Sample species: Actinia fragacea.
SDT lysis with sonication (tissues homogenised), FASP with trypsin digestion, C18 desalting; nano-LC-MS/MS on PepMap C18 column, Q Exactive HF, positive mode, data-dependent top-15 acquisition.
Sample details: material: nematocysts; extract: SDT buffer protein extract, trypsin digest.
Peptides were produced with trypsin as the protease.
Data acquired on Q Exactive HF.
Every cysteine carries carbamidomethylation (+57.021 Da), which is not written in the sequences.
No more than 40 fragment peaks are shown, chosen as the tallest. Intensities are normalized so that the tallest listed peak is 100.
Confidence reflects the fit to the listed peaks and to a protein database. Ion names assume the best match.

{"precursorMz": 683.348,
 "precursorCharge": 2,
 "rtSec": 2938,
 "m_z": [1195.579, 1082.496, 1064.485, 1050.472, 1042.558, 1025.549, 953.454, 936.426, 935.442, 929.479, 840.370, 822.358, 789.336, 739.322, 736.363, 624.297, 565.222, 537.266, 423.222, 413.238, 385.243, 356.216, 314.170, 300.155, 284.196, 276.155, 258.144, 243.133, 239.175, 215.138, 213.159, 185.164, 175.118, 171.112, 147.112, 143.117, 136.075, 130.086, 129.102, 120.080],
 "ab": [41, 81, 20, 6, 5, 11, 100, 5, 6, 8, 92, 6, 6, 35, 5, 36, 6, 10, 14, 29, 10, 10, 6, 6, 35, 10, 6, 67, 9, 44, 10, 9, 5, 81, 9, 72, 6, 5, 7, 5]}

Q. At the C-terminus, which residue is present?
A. Lysine (K)

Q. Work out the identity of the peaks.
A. immonium F 120.080; y1-H2O 129.102; y1-NH3 130.086; a2 143.117; y1 147.112; b2 171.112; internal VI-CO 185.164; internal VI 213.159; internal LT 215.138; internal IE 243.133; y2-H2O 258.144; y2 276.155; b3 284.196; internal IEL 356.216; a4 385.243; b4 413.238; y3 423.222; y4 537.266; y5 624.297; y6 739.322; y7-H2O 822.358; y7 840.370; y8-H2O 935.442; y8-NH3 936.426; y8 953.454; y9-H2O 1064.485; y9 1082.496; y10 1195.579

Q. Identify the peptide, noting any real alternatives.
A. AVIELTDSNFEK (99%)

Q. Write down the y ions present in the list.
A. y1, y2, y3, y4, y5, y6, y7, y8, y9 and y10.

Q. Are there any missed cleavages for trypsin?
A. No.

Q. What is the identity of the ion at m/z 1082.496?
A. m/z 1082.496 is y9: the last 9 residues (ELTDSNFEK), charge 1+.

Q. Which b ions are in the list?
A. b2, b3 and b4.